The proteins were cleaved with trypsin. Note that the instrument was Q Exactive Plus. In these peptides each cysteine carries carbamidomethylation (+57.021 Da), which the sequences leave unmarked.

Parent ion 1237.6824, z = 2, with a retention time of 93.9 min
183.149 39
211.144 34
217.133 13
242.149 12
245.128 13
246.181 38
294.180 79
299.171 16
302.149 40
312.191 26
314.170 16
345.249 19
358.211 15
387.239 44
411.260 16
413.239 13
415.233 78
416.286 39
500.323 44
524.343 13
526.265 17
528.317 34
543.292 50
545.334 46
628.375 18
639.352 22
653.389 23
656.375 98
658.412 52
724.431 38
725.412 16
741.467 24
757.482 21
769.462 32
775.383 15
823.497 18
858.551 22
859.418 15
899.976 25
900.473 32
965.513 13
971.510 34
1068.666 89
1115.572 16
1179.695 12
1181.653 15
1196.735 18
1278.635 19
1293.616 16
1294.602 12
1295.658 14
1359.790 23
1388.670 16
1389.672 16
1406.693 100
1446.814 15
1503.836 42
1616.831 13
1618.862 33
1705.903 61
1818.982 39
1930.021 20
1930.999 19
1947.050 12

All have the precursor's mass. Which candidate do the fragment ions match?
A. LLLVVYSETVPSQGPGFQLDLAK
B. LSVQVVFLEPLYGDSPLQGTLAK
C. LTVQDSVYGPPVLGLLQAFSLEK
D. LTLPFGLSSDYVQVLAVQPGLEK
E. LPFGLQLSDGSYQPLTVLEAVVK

Chosen: E (LPFGLQLSDGSYQPLTVLEAVVK).

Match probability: 0.98
Fragment assignments: 183.149 a2, 211.144 b2, 217.133 internal PF-CO, 242.149 internal LQ, 245.128 internal PF, 246.181 y2, 294.180 internal PLT-H2O, 299.171 internal GLQ, 302.149 internal PFG, 312.191 internal PLT, 314.170 internal LEA, 345.249 y3, 358.211 b3, 387.239 a4, 411.260 internal PLTV, 413.239 internal VLEA, 415.233 b4, 416.286 y4, 500.323 a5, 524.343 internal PLTVL, 528.317 b5, 543.292 internal PFGLQ, 545.334 y5, 639.352 b6-NH3, 653.389 internal PLTVLE, 656.375 b6, 658.412 y6, 741.467 a7, 757.482 y7, 769.462 b7, 965.513 y18-NH3++, 971.510 b9, 1068.666 y10, 1115.572 b11, 1179.695 y11-NH3, 1278.635 b12, 1359.790 y12, 1389.672 b13-NH3, 1406.693 b13, 1446.814 y13, 1503.836 y14, 1616.831 b15, 1618.862 y15, 1705.903 y16, 1818.982 y17, 1930.021 b18, 1947.050 y18